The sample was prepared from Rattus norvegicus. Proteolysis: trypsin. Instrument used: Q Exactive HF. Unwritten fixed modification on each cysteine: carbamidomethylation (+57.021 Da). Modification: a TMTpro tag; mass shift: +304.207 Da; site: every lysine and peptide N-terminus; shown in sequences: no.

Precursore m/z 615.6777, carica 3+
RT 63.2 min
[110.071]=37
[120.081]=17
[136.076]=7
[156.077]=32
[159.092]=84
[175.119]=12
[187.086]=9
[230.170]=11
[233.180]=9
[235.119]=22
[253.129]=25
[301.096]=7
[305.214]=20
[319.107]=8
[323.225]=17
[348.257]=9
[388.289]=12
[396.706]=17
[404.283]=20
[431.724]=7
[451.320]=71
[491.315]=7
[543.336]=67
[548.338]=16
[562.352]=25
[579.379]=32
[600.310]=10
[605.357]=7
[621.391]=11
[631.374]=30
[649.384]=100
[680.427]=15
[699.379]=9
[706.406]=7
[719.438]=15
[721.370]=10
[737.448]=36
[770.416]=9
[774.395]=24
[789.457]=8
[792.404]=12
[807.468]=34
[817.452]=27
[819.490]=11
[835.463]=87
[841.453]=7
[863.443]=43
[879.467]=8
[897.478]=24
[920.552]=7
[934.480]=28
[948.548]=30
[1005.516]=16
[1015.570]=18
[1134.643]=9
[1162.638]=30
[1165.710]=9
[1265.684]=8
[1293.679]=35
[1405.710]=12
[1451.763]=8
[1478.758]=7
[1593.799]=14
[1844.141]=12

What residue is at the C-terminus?
Lysine, K.

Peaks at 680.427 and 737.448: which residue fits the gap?
Gap of 57.021 observed, consistent with residue mass 57.021 for glycine (G).

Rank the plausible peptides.
  VSGTWLCGTQK (0.99)

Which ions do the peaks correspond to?
451.320 y1 | 579.379 y2 | 680.427 y3 | 737.448 y4 | 897.478 y5 | 721.370 y10²⁺ | 404.283 b1 | 491.315 b2 | 548.338 b3 | 649.384 b4 | 835.463 b5 | 948.548 b6 | 562.352 y2-NH3 | 719.438 y4-H2O | 879.467 y5-H2O | 631.374 b4-H2O | 817.452 b5-H2O | 621.391 a4 | 807.468 a5 | 920.552 a6 | 301.096 internal CGT-H2O | 319.107 internal CGT | 159.092 imm(W) | 305.214 whole tag

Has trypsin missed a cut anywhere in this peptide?
Count: 0.

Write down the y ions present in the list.
y1, y2, y3, y4, y5 and y10.